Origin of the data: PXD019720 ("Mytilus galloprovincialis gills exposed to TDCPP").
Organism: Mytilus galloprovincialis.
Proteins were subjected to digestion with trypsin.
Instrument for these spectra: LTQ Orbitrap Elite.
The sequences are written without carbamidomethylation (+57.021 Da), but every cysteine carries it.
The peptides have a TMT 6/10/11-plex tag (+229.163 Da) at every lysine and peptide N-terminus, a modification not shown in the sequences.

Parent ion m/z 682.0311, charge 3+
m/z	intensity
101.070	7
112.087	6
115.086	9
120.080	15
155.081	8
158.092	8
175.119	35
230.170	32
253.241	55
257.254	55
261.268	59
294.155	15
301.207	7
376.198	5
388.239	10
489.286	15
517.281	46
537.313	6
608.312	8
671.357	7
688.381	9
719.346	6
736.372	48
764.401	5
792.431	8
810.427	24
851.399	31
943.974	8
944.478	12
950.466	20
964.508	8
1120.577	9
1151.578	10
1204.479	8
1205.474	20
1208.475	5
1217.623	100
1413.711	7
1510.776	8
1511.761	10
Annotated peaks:
101.070  Q immonium
112.087  R-NH3 immonium
120.080  F immonium
155.081  internal PG
158.092  y1-NH3
175.119  y1
230.170  cleaved tag
301.207  b1
376.198  y3-NH3
388.239  b2
489.286  a3
517.281  b3
608.312  y5
671.357  b5
719.346  y6-NH3
736.372  y6
764.401  y14^2
810.427  b6-NH3
851.399  y7
950.466  y8
964.508  b8-NH3
1120.577  y10
1217.623  y11
1413.711  y13-NH3
1510.776  y14-NH3
Putative peptide: ASEPGRPGLVDQSQFAR
Conf.: 99%
PTMs: only the fixed ones; Calculated mass: 2043.0700 Da; Error: +0.7 ppm; Explained intensity: 62%; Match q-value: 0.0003; Protein: Talin (MGAL_10B081162, A0A8B6F0P5); Species: Mytilus galloprovincialis; Observed mass: 2043.071 Da; Order taken from the database: P4-G5, G8-L9, S13-A16